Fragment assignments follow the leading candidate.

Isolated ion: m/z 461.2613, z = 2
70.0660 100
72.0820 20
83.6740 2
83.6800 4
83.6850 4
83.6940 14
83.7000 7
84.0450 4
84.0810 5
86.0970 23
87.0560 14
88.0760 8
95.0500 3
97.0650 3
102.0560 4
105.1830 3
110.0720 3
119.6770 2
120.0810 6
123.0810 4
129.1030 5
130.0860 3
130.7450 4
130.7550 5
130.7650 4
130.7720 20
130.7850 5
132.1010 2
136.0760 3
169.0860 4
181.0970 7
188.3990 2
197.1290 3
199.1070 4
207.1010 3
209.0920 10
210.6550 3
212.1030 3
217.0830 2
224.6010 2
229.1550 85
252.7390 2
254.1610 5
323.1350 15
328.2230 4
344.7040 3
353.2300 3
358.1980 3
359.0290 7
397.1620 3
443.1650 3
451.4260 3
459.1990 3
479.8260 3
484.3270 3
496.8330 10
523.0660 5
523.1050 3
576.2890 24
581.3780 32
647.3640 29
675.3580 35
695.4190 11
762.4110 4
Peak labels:
  132.10 y1 +L
  229.16 y2 +P
  328.22 y3 +V
  484.33 y4 +R
  581.38 y5 +P
  695.42 y6 +N
  209.09 b2-H2O
  323.14 b3-H2O
  576.29 b5-H2O
  675.36 b6-H2O
  102.06 a1
  199.11 a2
  197.13 internal VP
  212.10 internal PN
  254.16 internal PR
  353.23 internal PRV
  70.07 imm(P)
  72.08 imm(V)
  84.05 imm(E-H2O)
  86.10 imm(L/I)
  87.06 imm(N)
Best hit: EPNPRVPL (confidence 99%)
Matched intensity: 64% | Protein's organism: Homo sapiens | Neutral mass: 920.508 Da | Residues whose order the peaks leave open: E1-P2

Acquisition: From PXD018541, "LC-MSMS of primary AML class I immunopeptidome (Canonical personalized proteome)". Species of origin: Homo sapiens. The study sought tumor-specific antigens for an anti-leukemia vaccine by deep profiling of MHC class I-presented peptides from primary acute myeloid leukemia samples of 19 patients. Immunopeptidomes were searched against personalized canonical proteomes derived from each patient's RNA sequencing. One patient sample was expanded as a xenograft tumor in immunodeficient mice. Recorded for this sample: material: leukemic blasts; clinical group: acute myeloid leukemia; extract: MHC class I peptides. Enzyme: none (no digestion step). These spectra were measured on Q Exactive HF.